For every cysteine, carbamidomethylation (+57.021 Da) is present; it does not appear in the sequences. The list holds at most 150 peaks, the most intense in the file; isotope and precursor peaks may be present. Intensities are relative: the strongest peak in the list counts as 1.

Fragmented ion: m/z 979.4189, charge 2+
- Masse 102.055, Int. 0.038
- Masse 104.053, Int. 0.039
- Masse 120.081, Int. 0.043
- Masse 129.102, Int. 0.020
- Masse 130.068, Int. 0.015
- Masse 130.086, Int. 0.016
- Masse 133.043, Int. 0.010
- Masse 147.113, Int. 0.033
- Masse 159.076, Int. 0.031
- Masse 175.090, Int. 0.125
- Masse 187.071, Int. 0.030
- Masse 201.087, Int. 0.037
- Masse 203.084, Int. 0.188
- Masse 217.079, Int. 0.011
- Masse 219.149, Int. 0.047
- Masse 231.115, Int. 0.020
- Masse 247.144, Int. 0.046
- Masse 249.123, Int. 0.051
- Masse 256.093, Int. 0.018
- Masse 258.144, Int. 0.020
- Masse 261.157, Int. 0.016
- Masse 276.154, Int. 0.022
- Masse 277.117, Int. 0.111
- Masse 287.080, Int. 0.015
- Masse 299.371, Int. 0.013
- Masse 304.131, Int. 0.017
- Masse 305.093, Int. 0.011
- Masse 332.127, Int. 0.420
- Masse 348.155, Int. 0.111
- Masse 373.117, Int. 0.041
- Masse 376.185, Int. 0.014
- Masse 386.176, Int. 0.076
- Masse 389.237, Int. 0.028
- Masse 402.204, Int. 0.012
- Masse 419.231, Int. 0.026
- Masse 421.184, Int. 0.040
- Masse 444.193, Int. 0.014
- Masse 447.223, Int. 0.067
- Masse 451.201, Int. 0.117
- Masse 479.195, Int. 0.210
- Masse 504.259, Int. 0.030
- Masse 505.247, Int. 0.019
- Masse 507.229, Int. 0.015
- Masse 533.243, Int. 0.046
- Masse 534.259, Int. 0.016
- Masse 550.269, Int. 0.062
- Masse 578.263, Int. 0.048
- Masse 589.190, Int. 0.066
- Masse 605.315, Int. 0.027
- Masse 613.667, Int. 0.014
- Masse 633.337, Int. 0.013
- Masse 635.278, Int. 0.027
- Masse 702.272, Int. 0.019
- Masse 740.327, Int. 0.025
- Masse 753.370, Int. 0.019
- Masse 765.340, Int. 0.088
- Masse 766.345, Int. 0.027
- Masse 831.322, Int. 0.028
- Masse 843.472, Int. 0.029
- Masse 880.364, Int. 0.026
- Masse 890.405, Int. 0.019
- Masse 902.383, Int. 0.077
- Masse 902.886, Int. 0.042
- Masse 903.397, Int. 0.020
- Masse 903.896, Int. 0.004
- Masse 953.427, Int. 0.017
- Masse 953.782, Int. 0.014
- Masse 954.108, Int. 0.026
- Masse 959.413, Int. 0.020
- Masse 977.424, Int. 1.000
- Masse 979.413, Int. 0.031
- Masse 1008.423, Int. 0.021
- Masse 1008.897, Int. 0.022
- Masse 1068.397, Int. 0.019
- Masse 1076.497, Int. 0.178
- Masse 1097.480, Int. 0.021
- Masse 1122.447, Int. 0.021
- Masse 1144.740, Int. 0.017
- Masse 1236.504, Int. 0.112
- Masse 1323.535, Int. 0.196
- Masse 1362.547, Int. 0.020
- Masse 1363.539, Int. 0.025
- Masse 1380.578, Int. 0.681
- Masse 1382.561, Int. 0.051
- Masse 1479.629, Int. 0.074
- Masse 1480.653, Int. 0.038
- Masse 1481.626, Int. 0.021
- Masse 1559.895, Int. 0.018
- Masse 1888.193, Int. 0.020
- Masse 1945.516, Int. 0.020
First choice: MAEFVGSCVPDCTDLEK
Est. probability: 99%
Modified residues: only the fixed ones; Formula: C81H128N20O30S3; Error: -1.8 ppm; Intensity explained: 82%; Cleavages seen: 15 of 16; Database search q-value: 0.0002; Neutral mass: 1956.823 Da
Fragment annotation: E immonium at 102.06, M immonium at 104.05, F immonium at 120.08, y_1-H2O at 129.10, y_1-NH3 at 130.09, C(cam) immonium at 133.04, y_1 at 147.11, a_2 at 175.09, internal AE at 201.09, b_2 at 203.08, internal FV-CO at 219.15, internal FV at 247.14, internal EF-CO at 249.12, y_2-H2O at 258.14, y_2 at 276.15, internal EF at 277.12, internal GSC-H2O at 287.08, a_3 at 304.13, internal GSC at 305.09, b_3 at 332.13, internal AEF at 348.16, internal PDC at 373.12, internal EFV at 376.19, y_3 at 389.24, internal SCVP at 444.19, internal AEFV at 447.22, a_4 at 451.20, b_4 at 479.20, y_4 at 504.26, a_5 at 550.27, b_5 at 578.26, internal PDCTD at 589.19, y_5 at 605.32, b_6 at 635.28, internal PDCTDL at 702.27, y_13^2 at 740.33, y_6 at 765.34, y_6 M+1 at 766.35, y_7 at 880.36, y_8-H2O at 959.41, y_8 at 977.42, prec^2 at 979.41, y_9 at 1076.50, y_10 at 1236.50, y_11 at 1323.54, y_12-H2O at 1362.55, y_12-NH3 at 1363.54, y_12 at 1380.58, y_13 at 1479.63

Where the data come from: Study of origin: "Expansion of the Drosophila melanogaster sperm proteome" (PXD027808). Source species: Drosophila melanogaster. Experimental condition: strain: w1118; material: sperm from seminal vesicles; time: 7 days old; medium: cornmeal medium. The digest was prepared with trypsin. Instrument = Q Exactive.